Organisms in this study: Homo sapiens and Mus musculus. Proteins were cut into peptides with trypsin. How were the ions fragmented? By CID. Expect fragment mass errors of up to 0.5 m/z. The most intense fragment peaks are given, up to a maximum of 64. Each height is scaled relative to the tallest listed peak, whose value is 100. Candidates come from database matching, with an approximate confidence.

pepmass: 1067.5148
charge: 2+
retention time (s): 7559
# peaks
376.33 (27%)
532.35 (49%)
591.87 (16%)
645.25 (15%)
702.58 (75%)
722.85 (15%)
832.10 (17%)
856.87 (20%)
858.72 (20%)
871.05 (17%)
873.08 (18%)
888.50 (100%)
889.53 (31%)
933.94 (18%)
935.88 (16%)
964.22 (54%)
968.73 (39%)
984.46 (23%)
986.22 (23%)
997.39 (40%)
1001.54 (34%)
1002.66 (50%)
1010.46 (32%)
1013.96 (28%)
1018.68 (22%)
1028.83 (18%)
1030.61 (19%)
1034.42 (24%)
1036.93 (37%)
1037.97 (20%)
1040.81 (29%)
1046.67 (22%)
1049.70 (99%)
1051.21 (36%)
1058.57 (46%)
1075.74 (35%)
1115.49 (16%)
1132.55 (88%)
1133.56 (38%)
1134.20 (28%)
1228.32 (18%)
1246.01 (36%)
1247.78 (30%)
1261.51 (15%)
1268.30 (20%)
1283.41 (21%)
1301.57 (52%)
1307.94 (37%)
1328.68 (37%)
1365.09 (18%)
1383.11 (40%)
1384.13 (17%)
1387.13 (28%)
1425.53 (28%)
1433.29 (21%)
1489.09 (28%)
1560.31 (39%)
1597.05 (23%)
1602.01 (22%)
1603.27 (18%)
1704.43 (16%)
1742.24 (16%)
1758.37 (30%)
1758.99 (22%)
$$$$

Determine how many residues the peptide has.
18 residues long.

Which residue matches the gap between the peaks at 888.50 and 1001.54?
The residue matching the gap of 113.04 is leucine or isoleucine (L/I), residue mass 113.08.

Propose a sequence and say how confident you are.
{"TGYESGDYEMLGEGLGVK[TMT6plex]": "99%"}

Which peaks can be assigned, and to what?
376.33 is y1, 532.35 is y3, 645.25 is y4, 702.58 is y5, 888.50 is y7, 1001.54 is y8, 1132.55 is y9, 1261.51 is y10, 873.08 is b8, 1228.32 is b11-H2O, 984.46 is b9-H2O or y8-NH3, 1115.49 is b10-H2O or y9-NH3, 1058.57 is precursor-H2O++, 889.53 is y7 isotope, 1133.56 is y9 isotope

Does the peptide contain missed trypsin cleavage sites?
The peptide contains none.